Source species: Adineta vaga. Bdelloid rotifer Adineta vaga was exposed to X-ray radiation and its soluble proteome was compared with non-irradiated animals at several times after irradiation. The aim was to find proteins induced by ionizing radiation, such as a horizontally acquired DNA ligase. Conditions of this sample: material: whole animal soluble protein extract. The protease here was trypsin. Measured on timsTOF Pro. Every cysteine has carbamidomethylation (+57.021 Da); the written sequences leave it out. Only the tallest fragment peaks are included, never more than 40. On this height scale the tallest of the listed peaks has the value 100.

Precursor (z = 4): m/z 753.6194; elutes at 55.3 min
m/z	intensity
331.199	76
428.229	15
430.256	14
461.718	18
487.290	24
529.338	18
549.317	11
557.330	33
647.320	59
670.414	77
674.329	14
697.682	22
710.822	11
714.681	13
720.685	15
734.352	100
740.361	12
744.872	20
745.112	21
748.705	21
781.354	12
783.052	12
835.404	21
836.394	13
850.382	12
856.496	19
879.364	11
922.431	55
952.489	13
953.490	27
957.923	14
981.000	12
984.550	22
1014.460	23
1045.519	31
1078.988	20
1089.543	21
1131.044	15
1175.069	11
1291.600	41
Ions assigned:
y3 +PSK 331.20
y5 +GV 487.29
y6 +C 647.32
y7 +S 734.35
y8 +T 835.40
y9 +S 922.43
y9 2+ 461.72
y18 2+ 957.92
y19 2+ +L 1014.46
y21 3+ +WQ 781.35
b5 557.33
b6 +I 670.41
b7 +W 856.50
b8 +Q 984.55
b9 2+ +L 549.32
b16 2+ 952.49
b17 2+ +G 981.00
b18 2+ +E 1045.52
b23 2+ 1291.60
b20-NH3 2+ 1131.04
a5 529.34
int(IWQ) 428.23
Putative peptide: DKSIIIWQLNNQHDPTGESTSCGVPSK
Confidence in the match: near certain
Other possibilities: none found
Explained intensity: 71%
Backbone bonds with an ion: 14 of 26
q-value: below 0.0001
Order not fixed by the main ion series: D1-I5, N10-T16, P25-K27